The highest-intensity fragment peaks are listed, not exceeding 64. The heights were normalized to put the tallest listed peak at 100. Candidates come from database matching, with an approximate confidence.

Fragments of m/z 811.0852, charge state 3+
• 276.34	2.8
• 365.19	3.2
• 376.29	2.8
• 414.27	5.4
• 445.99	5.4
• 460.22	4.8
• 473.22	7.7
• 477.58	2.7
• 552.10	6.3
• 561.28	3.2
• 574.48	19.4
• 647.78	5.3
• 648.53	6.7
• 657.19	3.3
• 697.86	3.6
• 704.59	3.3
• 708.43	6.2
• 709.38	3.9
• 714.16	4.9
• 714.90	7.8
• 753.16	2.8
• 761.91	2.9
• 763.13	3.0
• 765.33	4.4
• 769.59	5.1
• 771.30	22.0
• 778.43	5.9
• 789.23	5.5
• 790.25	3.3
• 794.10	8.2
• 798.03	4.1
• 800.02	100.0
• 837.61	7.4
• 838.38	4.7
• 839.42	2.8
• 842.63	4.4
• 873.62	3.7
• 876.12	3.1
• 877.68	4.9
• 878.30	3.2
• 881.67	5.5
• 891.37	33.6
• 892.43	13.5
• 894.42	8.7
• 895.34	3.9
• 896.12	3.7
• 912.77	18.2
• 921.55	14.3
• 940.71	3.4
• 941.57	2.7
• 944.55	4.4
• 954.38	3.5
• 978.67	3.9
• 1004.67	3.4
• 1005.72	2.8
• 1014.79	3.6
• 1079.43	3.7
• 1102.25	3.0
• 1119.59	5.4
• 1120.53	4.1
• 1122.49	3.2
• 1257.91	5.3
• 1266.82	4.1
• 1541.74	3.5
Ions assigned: y7 (891.37), b12 2+ (771.30), b9-H2O 2+ (574.48), y7 13C (892.43), b6 (894.42), y6 (794.10), b5 (837.61), y4 (552.10), b4 (708.43), y9 (1119.59), b2 (414.27), y13 2+ (769.59), y14 2+ (798.03), y9 13C (1120.53), b6 13C (895.34), y8 (1004.67), b3 (561.28), b14 2+ (876.12)
Ranked matches: {"[TMT6plex]-ALFFEGPSSFDLPIEFETR": "99%"}
Modified residues: a TMT 6/10/11-plex tag on the N-terminus
Molecular formula: C112[13C]4H168N23[15N]O33
Mass error: +1.1 ppm
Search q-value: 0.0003
Protein match: Condensation domain-containing protein (PAPYR_10564, A0ABQ8U5N1)
Observed mass: 2430.234 Da
Order not shown by the fragments: A1-L2, P7-F10, F16-R19

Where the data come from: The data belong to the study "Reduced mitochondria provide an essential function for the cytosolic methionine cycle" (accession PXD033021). The specimen is from Paratrimastix pyriformis. Sample details: material: cells; tmt channels: differential centrifugation subcellular fractions (LOPIT). Protein digestion was performed with trypsin. The measurements used Orbitrap Fusion as the mass spectrometer and CID for fragmentation. MS2 resolution: low (0.5 m/z tolerance).